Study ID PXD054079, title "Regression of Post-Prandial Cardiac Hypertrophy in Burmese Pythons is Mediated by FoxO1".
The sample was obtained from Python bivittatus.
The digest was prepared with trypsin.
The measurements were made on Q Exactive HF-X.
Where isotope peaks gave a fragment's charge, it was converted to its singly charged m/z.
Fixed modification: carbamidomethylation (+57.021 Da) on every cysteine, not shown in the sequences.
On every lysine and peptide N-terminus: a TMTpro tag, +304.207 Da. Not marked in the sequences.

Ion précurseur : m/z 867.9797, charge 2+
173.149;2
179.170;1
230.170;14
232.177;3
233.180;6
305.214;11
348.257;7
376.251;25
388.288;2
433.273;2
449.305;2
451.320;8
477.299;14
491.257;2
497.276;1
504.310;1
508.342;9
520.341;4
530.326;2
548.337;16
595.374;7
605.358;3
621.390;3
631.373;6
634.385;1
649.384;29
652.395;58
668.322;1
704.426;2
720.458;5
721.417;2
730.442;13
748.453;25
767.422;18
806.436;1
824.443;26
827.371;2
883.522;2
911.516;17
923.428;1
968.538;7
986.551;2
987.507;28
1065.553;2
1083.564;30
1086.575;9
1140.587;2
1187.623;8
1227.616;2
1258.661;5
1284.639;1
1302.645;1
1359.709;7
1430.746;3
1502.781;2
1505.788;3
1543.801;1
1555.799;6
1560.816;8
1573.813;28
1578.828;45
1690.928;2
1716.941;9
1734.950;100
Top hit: ATATVYGN(deam)GSGK
Est. probability: 99%
Chemical formula: C63[13C]14H125N15[15N]4O25
Precursor error: +0.2 ppm
Backbone bonds with an ion: 11 of 11
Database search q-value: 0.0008
Protein: Small ribosomal subunit protein uS9m (MRPS9, A0A9F3QTI5)
Protein's organism: Python bivittatus
Measured neutral mass: 1733.945 Da
Order not shown by the fragments: none
Explained peaks:
173.149;2 ?
179.170;1 ?
230.170;14 ?
232.177;3 ?
233.180;6 ?
305.214;11 tag ion
348.257;7 a1+
376.251;25 b1+
388.288;2 ?
433.273;2 ?
449.305;2 a2+
451.320;8 y1+
477.299;14 b2+
491.257;2 ?
497.276;1 ?
504.310;1 ?
508.342;9 y2+
520.341;4 a3+
530.326;2 b3-H2O+
548.337;16 b3+
595.374;7 y3+
605.358;3 ?
621.390;3 a4+
631.373;6 b4-H2O+
634.385;1 y4-H2O+
649.384;29 b4+
652.395;58 y4+
668.322;1 ?
704.426;2 ?
720.458;5 a5+
721.417;2 ?
730.442;13 b5-H2O+
748.453;25 b5+
767.422;18 y5+
806.436;1 y6-H2O+
824.443;26 y6+
827.371;2 ?
883.522;2 a6+
911.516;17 b6+
923.428;1 ?
968.538;7 b7+
986.551;2 ?
987.507;28 y7+
1065.553;2 b8-H2O+
1083.564;30 b8+
1086.575;9 y8+
1140.587;2 b9+
1187.623;8 y9+
1227.616;2 b10+
1258.661;5 y10+
1284.639;1 b11+
1302.645;1 ?
1359.709;7 y11+
1430.746;3 ?
1502.781;2 ?
1505.788;3 ?
1543.801;1 ?
1555.799;6 ?
1560.816;8 ?
1573.813;28 ?
1578.828;45 ?
1690.928;2 ?
1716.941;9 ?
1734.950;100 precursor+